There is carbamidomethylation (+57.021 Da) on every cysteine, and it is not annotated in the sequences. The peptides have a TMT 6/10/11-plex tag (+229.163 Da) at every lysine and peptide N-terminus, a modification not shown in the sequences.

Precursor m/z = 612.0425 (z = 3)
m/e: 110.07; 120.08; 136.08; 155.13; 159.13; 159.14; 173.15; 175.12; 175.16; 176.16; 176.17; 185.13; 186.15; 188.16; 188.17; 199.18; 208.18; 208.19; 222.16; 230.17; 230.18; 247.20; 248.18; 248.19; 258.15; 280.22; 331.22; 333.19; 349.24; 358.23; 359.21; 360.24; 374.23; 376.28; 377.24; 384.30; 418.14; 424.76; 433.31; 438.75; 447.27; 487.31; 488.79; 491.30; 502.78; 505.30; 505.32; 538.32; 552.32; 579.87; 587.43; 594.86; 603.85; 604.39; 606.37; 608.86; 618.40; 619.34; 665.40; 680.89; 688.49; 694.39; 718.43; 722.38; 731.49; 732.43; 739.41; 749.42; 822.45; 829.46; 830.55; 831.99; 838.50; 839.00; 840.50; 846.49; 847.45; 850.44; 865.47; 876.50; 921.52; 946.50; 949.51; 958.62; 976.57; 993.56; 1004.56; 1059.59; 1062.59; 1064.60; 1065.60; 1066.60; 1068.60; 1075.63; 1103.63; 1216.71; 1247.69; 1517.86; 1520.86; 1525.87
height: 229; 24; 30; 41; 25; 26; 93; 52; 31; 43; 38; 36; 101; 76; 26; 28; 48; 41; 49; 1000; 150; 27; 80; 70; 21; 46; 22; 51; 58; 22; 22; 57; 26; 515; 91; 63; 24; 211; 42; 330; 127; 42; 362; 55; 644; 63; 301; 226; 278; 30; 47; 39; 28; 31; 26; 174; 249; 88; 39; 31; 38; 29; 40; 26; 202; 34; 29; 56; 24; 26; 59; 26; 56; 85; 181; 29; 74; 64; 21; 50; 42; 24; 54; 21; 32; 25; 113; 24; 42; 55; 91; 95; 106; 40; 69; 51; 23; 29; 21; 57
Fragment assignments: y1 +K at 376.28; y2 +E at 505.32; y3 +I at 618.40; y4 +L at 731.49; y5 +V at 830.55; y6 +Q at 958.62; y8 +CE at 1247.69; b1 +K at 587.43; b2^2+ +C at 374.23; b3 +E at 876.50; b3^2+ at 438.75; b4 +Q at 1004.56; b4^2+ at 502.78; b5 +V at 1103.63; b5^2+ at 552.32; b6 +L at 1216.71; b6^2+ at 608.86; b7^2+ +I at 665.40; y2-H2O at 487.31; a4 at 976.57; a5 at 1075.63; precursor-NH3^3+ at 606.37; int CEQ at 418.14; intact tag at 230.17
Peptide candidates:
1) KCEQVLIEK, firm
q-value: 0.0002 | Measured neutral mass: 1833.106 Da | Order not shown by the fragments: none

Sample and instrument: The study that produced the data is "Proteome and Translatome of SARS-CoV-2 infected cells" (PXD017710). The sample was sourced from Homo sapiens. enzyme=trypsin. Spectra from Q Exactive HF, fragmentation method HCD.